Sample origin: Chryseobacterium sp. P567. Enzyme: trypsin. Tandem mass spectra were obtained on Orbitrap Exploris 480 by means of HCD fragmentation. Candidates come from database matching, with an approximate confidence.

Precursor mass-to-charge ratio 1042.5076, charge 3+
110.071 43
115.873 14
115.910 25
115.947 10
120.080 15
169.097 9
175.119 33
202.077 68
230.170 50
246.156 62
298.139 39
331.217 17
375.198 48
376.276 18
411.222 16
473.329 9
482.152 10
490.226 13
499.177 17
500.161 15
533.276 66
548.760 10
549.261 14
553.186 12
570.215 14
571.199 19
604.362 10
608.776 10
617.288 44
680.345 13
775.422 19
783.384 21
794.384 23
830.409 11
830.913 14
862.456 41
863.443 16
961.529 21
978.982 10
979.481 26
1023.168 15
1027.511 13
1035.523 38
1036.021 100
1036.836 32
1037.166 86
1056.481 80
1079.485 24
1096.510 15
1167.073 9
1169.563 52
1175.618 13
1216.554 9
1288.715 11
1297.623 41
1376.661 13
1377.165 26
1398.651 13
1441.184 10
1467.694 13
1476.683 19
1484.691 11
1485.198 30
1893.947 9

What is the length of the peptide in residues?
25 residues long.

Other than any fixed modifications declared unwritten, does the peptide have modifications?
Yes, record a TMT 6/10/11-plex tag on the N-terminus.

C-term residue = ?
Arginine (R).

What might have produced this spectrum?
1. [TMT6plex]-TSDFNFDLPAELLAEHPSEHRDEAR, secure, 99%

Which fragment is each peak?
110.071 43 imm H
115.873 14 none
115.910 25 none
115.947 10 none
120.080 15 imm F
169.097 9 int PA
175.119 33 y1
202.077 68 none
230.170 50 cleaved tag
246.156 62 y2
298.139 39 int PAE
331.217 17 b1
375.198 48 y3
376.276 18 none
411.222 16 int LPAE
473.329 9 none
482.152 10 none
490.226 13 y4
499.177 17 none
500.161 15 none
533.276 66 b3
548.760 10 y9 2+
549.261 14 none
553.186 12 none
570.215 14 none
571.199 19 none
604.362 10 none
608.776 10 y10-NH3 2+
617.288 44 y10 2+
680.345 13 b4
775.422 19 none
783.384 21 y6
794.384 23 b5
830.409 11 y14 2+
830.913 14 y14 2+ M+1
862.456 41 none
863.443 16 none
961.529 21 none
978.982 10 y17 2+
979.481 26 none
1023.168 15 none
1027.511 13 none
1035.523 38 y18 2+
1036.021 100 none
1036.836 32 prec-NH3 3+
1037.166 86 prec-NH3 3+ M+1
1056.481 80 b7
1079.485 24 y9-NH3
1096.510 15 y9
1167.073 9 none
1169.563 52 b8
1175.618 13 none
1216.554 9 none
1288.715 11 none
1297.623 41 none
1376.661 13 none
1377.165 26 none
1398.651 13 none
1441.184 10 none
1467.694 13 b24-NH3 2+
1476.683 19 none
1484.691 11 none
1485.198 30 none
1893.947 9 none

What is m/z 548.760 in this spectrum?
The ion observed at m/z 548.760 is y9 2+. It represents the last 9 residues (PSEHRDEAR), charge 2+.

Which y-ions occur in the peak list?
y1, y2, y3, y4, y6, y9, y10, y14, y17 and y18.

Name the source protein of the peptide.
S-adenosylmethionine:tRNA ribosyltransferase-isomerase (queA, A0A1Z3W2J3, Chryseobacterium indologenes), residues 3 to 27 (other genes whose proteins hold it: 1).